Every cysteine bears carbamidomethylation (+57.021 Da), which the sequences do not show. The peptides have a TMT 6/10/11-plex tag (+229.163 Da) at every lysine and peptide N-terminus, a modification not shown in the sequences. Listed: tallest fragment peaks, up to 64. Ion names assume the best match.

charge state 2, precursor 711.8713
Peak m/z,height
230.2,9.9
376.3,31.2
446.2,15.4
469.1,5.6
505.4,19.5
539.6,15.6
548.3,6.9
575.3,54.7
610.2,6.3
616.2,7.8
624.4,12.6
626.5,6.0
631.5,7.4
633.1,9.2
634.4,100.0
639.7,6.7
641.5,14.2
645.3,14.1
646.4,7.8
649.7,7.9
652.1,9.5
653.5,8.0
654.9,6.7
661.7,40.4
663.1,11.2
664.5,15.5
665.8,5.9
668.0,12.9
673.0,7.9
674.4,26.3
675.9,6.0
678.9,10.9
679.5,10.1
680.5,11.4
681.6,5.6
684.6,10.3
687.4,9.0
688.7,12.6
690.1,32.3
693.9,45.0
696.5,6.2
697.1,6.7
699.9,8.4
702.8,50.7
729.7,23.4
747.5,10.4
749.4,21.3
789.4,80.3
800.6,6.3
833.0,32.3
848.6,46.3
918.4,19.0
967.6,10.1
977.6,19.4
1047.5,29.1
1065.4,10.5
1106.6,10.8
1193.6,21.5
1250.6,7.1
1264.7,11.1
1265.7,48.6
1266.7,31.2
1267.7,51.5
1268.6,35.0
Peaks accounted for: 634.4 is y3+; 789.4 is b5+; 575.3 is b3+; 702.8 is precursor-H2O++; 848.6 is y5+; 376.3 is y1+; 1047.5 is b7+; 674.4 is b4+; 749.4 is y4+; 505.4 is y2+; 977.6 is y6+; 918.4 is b6+; 446.2 is b2+; 1106.6 is y7+
Assignment: SEEVDEEK
Chance of being right: 99%
Close rivals: none close
Theoretical neutral mass: 1421.7291 Da; Explained intensity: 42%; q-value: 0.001; From protein: Tyrosine-protein kinase BAZ1B (Baz1b, Q9Z277); Location: 1130-1137; Order taken from the database: none

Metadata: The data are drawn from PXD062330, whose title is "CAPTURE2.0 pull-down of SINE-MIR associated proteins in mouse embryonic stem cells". Sample source (organism): Mus musculus. The study asks which proteins associate with MIR (a SINE transposable element family) in mouse embryonic stem cells. Cell lines expressing biotinylated dCas9 with MIR-targeting sgRNAs were used for CAPTURE2.0 biotin pull-down, and the captured proteins were quantified by TMT-labelled mass spectrometry, with the conditions multiplexed in one run. Experimental condition: strain: embryonic stem cells; material: cells; extract: CAPTURE2.0 biotin pull-down (biotinylated dCas9 with MIR-targeting sgRNAs). enzyme=trypsin. These are CID spectra acquired on Orbitrap Eclipse. The fragment scans are low resolution (about ±0.5 m/z).